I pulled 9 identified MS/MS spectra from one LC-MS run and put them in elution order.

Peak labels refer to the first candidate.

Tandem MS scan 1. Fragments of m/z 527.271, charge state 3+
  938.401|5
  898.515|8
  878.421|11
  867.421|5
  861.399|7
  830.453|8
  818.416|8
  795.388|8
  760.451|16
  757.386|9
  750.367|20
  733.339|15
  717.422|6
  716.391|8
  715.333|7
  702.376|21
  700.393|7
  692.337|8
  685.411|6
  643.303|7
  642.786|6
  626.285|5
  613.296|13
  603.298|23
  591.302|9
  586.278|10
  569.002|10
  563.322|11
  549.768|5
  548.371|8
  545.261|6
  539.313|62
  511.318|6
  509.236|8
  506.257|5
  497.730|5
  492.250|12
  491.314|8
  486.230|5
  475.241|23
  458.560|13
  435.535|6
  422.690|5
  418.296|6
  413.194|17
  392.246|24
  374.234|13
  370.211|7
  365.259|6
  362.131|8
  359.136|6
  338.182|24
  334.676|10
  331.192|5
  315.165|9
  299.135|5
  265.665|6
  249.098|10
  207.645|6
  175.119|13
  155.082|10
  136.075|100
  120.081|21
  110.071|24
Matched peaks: y1 +R = 175.119; y2 +Y = 338.182; y3 +H = 475.241; y4 +Q = 603.298; y5 +F = 750.367; y6 +Q = 878.421; b1 +(+304.21)-S = 392.246; b2 +F = 539.313; b3 +Y = 702.376; y4-NH3 = 586.278; y5-NH3 = 733.339; y6-NH3 = 861.399; b7-NH3^2 = 613.296; a2 = 511.318; FQH internal = 413.194; Imm-H = 110.071; Imm-F = 120.081; Imm-Y = 136.075
Interpretation: (+304.21)-SFYQFQHYR
Confidence: 99%
Modifications: a TMTpro tag on the N-terminus | Calculated mass: 1578.7904 Da | Intensity explained: 55%

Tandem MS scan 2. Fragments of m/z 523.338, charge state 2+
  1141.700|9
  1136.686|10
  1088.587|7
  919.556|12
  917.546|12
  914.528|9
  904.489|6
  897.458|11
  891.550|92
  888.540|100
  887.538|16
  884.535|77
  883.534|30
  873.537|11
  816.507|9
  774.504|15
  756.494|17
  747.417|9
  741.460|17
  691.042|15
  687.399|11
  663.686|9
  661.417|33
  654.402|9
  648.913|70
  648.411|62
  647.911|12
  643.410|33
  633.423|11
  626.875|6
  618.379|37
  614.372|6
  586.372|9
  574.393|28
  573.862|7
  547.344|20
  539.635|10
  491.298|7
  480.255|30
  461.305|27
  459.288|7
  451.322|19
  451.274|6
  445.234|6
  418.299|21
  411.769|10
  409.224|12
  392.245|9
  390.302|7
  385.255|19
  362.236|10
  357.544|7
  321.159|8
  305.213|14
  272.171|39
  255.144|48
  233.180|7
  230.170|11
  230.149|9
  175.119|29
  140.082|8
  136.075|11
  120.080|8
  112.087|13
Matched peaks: y1 +R = 175.119; y2 +P = 272.171; y3 +I = 385.255; b1 +(+304.21)-G = 362.236; b2 +V = 461.305; b3 +I = 574.393; b4 +S = 661.417; b5 +I = 774.504; y2-NH3 = 255.144; b4-H2O = 643.410; b5-H2O = 756.494; a4 = 633.423; Imm-R-NH3 = 112.087; whole tag = 305.213
Interpretation: (+304.21)-GVISIPR
Confidence: 99%
Modifications: a TMTpro tag on the N-terminus | Calculated mass: 1044.6616 Da | Intensity explained: 27%

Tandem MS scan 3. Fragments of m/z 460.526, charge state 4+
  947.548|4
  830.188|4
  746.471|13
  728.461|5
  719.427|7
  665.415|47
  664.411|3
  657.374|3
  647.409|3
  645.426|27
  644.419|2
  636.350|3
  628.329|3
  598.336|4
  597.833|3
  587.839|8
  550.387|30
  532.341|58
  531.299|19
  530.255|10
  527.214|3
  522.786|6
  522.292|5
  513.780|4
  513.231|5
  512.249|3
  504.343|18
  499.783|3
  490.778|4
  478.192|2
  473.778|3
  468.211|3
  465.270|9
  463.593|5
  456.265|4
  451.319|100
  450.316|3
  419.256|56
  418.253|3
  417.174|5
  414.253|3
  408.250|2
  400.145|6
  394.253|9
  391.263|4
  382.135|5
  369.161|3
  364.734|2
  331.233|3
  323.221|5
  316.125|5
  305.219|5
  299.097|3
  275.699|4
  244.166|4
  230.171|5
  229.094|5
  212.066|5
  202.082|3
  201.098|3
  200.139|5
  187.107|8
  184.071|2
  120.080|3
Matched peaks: y1 +K(+304.21) = 451.319; y2 +V = 550.387; y2^2 = 275.699; y3 +D = 665.415; y8^2 = 597.833; b1 +(+304.21)-N = 419.256; b2 +I = 532.341; b3 +L = 645.426; b4 +T = 746.471; b6 +SN = 947.548; y3-H2O = 647.409; b4-H2O = 728.461; a1 = 391.263; a2 = 504.343; parent-NH3^4 = 456.265; SN-H2O internal = 184.071; NN-CO internal = 201.098; SN internal = 202.082; NN internal = 229.094; SNN internal = 316.125; TSNN internal = 417.174
Interpretation: (+304.21)-NILTSNNIDVK(+304.21)
Confidence: 99%
Modifications: a TMTpro tag on the N-terminus and a TMTpro tag on K11 | Calculated mass: 1838.0759 Da | Intensity explained: 66%

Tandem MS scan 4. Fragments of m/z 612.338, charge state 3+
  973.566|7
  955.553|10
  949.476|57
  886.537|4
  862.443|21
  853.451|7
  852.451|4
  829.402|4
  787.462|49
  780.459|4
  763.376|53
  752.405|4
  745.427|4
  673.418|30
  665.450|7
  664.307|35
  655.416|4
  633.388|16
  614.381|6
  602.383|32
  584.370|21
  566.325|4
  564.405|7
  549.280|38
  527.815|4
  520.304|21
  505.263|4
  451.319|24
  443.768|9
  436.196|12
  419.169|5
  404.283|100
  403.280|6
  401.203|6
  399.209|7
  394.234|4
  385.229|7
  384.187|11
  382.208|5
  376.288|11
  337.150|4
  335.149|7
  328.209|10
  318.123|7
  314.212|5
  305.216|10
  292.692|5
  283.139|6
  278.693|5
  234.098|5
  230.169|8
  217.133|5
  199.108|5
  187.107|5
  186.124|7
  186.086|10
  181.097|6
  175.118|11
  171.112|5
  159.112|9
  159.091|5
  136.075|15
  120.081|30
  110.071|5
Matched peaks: y1 +R = 175.118; y2 +C(+57.02) = 335.149; y3 +T = 436.196; y4 +L = 549.280; y5 +D = 664.307; y6 +V = 763.376; y7 +V = 862.443; y8 +S = 949.476; b1 +(+304.21)-V = 404.283; b3 +PT = 602.383; b4 +A = 673.418; b5 +N = 787.462; b6 +V = 886.537; b7 +S = 973.566; y2-NH3 = 318.123; y3-NH3 = 419.169; b3-H2O = 584.370; b7-H2O = 955.553; a1 = 376.288; VS-CO internal = 159.112; PT-CO internal = 171.112; PT-H2O internal = 181.097; AN internal = 186.086; VS internal = 187.107; PT internal = 199.108; PTAN internal = 384.187; SVVD internal = 401.203; whole tag = 305.216
Interpretation: (+304.21)-VPTANVSVVDLTC(+57.02)R
Confidence: 99%
Modifications: a TMTpro tag on the N-terminus and carbamidomethylation on C13 | Calculated mass: 1833.9943 Da | Intensity explained: 67%

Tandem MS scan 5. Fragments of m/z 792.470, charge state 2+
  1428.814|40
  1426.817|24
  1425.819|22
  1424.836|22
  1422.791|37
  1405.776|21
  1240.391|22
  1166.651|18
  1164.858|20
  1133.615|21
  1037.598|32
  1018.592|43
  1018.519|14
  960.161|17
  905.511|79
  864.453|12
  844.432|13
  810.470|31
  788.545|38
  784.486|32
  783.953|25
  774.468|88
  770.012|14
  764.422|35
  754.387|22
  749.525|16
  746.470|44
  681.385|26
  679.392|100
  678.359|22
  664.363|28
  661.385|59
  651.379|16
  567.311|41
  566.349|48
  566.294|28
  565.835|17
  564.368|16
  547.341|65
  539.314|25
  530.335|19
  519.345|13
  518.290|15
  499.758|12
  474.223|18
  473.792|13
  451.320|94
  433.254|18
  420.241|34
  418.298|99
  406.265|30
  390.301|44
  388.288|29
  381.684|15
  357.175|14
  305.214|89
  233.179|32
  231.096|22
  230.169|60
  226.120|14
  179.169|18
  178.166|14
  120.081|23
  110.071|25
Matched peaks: y1 +K(+304.21) = 451.320; y2 +D = 566.349; y4 +ML = 810.470; y6 +NL = 1037.598; y7 +E = 1166.651; b1 +(+304.21)-L = 418.298; b2 +E = 547.341; b3 +N = 661.385; b4 +L = 774.468; b5 +M = 905.511; b6 +L = 1018.592; b7 +D = 1133.615; a1 = 390.301; a2 = 519.345; a4 = 746.470; parent-NH3^2 = 783.953; ENL internal = 357.175; whole tag = 305.214
Interpretation: (+304.21)-LENLMLDK(+304.21)
Confidence: 99%
Modifications: a TMTpro tag on the N-terminus and a TMTpro tag on K8 | Calculated mass: 1582.9250 Da | Intensity explained: 44%

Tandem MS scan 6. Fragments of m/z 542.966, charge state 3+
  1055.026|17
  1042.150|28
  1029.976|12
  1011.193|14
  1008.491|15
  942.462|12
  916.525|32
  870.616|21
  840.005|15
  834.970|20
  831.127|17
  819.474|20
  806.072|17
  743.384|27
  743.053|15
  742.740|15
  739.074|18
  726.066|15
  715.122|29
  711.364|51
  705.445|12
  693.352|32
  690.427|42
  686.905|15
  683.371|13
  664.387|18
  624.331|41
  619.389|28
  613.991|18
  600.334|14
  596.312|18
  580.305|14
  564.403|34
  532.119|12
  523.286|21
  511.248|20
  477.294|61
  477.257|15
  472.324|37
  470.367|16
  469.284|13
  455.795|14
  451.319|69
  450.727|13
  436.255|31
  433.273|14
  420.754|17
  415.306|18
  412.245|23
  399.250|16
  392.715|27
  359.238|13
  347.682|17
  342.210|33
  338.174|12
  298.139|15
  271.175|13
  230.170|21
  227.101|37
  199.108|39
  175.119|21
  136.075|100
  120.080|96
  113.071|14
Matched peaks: y1 +R = 175.119; y3 +AL = 359.238; y4 +L = 472.324; y5 +F = 619.389; y6 +A = 690.427; y7 +E = 819.474; y8 +P = 916.525; y11^2 +STS = 596.312; b1 +(+304.21)-M = 436.255; b2 +S = 523.286; b3 +T = 624.331; b4 +S = 711.364; b7 +PEA = 1008.491; y2-NH3 = 271.175; y3-NH3 = 342.210; b4-H2O = 693.352; a4 = 683.371; PEA internal = 298.139; Imm-F = 120.080
Interpretation: (+304.21)-MSTSPEAFLALR
Confidence: 99%
Modifications: a TMTpro tag on the N-terminus | Calculated mass: 1625.8772 Da | Intensity explained: 36%

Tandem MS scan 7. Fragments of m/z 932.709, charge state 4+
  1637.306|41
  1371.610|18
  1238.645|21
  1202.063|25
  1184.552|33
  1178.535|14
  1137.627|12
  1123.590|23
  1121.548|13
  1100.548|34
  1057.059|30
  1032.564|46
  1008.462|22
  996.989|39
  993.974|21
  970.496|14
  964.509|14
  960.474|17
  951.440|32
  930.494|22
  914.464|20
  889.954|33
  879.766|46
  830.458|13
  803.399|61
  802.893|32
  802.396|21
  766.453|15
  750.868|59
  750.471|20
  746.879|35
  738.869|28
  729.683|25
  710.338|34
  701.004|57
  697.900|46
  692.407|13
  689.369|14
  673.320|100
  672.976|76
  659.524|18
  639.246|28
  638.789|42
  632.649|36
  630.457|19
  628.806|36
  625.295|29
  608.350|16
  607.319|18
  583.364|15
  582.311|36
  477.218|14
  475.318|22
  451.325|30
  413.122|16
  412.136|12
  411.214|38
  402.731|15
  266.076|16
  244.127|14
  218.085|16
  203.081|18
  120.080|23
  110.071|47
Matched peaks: y1 +K(+304.21) = 451.325; y7^2 = 607.319; b10^2 = 738.869; b11^2 +Q = 802.893; b13^2 +HC(+57.02) = 951.440; b14^2 +N = 1008.462; b15^3 +L = 710.338; b16^2 +L = 1121.548; y3-H2O = 692.407; b6-NH3 = 970.496; Imm-H = 110.071; b11^2 M+1 = 803.399
Interpretation: (+304.21)-NARPEDLMNMQHC(+57.02)NLLC(+57.02)LPENYQMK(+304.21)
Confidence: 90%
Modifications: a TMTpro tag on the N-terminus, carbamidomethylation on C13, carbamidomethylation on C17 and a TMTpro tag on K25 | Calculated mass: 3726.8058 Da | Intensity explained: 19%

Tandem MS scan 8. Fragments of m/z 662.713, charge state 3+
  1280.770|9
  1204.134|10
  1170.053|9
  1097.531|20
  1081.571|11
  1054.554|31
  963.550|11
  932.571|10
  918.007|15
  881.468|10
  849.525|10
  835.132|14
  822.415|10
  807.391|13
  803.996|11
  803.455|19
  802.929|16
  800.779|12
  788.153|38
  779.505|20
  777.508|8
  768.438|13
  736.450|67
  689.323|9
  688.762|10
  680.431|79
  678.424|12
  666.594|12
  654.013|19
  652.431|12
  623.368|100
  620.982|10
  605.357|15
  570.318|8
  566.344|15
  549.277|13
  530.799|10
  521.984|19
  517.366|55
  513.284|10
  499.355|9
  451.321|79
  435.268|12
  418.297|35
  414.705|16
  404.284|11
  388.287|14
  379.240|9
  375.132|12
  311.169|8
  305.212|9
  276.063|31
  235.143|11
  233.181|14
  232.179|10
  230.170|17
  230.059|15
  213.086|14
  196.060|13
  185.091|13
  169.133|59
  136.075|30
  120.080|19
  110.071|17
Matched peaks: y1 +K(+304.21) = 451.321; y2 +D = 566.344; y3 +G = 623.368; y4 +L = 736.450; y6 +PV = 932.571; b1 +(+304.21)-L = 418.297; b2 +V = 517.366; b3 +Y = 680.431; b4 +V = 779.505; b6 +C(+57.02)D = 1054.554; y3-H2O = 605.357; b2-H2O = 499.355; a3 = 652.431; DP-CO internal = 185.091; DP internal = 213.086; C(+57.02)D internal = 276.063; VC(+57.02)D internal = 375.132; Imm-Y = 136.075; whole tag = 305.212
Interpretation: (+304.21)-LVYVC(+57.02)DPVLGDK(+304.21)
Confidence: 99%
Modifications: a TMTpro tag on the N-terminus, carbamidomethylation on C5 and a TMTpro tag on K12 | Calculated mass: 1985.1153 Da | Intensity explained: 50%

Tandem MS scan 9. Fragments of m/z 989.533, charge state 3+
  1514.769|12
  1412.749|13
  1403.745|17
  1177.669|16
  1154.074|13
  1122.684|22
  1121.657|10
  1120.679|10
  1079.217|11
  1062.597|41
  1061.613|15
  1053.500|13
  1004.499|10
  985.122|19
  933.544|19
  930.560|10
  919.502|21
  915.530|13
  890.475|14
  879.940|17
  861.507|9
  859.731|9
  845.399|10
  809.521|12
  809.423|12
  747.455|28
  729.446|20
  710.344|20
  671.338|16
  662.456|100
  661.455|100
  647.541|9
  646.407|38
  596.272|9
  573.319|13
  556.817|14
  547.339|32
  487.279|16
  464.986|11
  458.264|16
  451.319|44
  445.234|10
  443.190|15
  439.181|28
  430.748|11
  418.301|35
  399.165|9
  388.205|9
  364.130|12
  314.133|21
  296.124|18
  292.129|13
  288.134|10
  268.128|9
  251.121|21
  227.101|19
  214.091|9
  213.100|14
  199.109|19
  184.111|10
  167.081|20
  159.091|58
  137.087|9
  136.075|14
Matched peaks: y1 +K(+304.21) = 451.319; y3 +PL = 661.455; y7 = 1121.657; b1 +(+304.21)-L = 418.301; b2 +E = 547.339; b3 +V = 646.407; b4 +T = 747.455; b4-H2O = 729.446; b5-H2O = 915.530; PES-H2O internal = 296.124; PES internal = 314.133; WPD internal = 399.165; PDPE internal = 439.181; PESFPL internal = 671.338; Imm-W = 159.091
Interpretation: (+304.21)-LEVTWQTPSTWPDPESFPLK(+304.21)
Confidence: 90%
Modifications: a TMTpro tag on the N-terminus and a TMTpro tag on K20 | Calculated mass: 2965.5723 Da | Intensity explained: 38%

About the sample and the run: This sample is of Homo sapiens origin. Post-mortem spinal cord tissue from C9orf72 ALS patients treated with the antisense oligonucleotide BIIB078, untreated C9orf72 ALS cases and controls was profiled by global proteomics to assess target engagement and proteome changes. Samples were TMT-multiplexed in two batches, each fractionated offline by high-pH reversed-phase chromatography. Recorded for this sample: run type: fraction series; material: spinal cord tissue; extract: high-pH reversed-phase peptide fraction; fraction: 05. Enzymatic digestion was performed using trypsin. Recorded with HCD fragmentation (instrument: Orbitrap Astral).